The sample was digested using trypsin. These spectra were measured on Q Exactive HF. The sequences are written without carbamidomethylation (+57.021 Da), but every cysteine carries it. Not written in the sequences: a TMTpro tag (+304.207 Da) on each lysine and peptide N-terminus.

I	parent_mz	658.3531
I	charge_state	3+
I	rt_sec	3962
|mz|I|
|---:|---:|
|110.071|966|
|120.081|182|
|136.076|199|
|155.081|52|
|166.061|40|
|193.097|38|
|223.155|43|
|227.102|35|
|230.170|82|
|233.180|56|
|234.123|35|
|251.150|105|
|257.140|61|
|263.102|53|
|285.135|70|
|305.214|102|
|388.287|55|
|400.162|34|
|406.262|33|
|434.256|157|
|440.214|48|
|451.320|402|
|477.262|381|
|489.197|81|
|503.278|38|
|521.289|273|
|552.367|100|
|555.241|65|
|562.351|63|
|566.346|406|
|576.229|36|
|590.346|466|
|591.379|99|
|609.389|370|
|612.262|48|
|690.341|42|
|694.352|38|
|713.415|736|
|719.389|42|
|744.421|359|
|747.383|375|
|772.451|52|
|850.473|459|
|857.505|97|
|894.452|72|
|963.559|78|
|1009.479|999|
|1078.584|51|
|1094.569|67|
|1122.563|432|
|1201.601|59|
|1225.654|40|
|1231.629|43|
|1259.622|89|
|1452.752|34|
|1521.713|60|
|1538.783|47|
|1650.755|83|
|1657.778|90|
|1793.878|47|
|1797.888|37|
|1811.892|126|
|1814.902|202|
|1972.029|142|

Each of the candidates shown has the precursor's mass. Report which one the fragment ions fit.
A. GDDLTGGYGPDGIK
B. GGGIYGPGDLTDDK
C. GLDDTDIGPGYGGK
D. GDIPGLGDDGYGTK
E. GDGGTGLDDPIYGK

D. Matching the b and y ions to the spectrum gives 2 for A, 2 for B, 2 for C, 9 for D and 2 for E.

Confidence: 99%
Peak labels:
y1	451.320
y2	552.367
y3	609.389
y4	772.451
b2	477.262
b3	590.346
b5	744.421
b6	857.505
b10	1201.601
y3-H2O	591.379
a3	562.351
internal-PGLGD	440.214
internal-PGLGDD	555.241
immonium Y	136.076
cleaved tag	305.214
Apparently also in the isolation window: ESPEFDLHFDK (3+), giving b2 521.289, y2 566.346, y3 713.415, b4 747.383, y4 850.473, b5 894.452, y5 963.559, b6 1009.479, y6 1078.584, b7 1122.563, y7 1225.654, b8 1259.622, b10 1521.713, y10 1538.783